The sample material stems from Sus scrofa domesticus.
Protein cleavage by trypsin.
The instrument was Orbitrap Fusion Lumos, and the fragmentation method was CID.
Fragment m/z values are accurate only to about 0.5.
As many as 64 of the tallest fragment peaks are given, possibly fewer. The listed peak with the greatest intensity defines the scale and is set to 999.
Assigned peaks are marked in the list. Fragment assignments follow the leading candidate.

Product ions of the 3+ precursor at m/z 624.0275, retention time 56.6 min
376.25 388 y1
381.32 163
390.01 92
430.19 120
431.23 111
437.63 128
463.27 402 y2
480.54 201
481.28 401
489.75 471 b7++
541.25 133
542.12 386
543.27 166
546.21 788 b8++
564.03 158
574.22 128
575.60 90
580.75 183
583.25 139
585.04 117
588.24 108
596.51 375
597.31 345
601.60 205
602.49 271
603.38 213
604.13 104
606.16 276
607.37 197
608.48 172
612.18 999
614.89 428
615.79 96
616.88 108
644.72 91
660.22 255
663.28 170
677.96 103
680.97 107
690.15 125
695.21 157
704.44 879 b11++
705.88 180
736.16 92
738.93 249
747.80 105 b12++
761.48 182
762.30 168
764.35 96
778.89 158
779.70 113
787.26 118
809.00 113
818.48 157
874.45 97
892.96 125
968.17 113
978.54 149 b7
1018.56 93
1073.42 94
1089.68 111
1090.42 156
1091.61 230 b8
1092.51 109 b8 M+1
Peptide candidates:
1) [+229.1629]-ASIYQSVITNTSK[+229.1629] (prob. 0.99)
Monoisotopic mass: 1869.0613 Da | Share of listed intensity explained: 26% | Backbone bonds with an ion: 4 of 12 | Order not shown by the fragments: A1-V7, T9-T11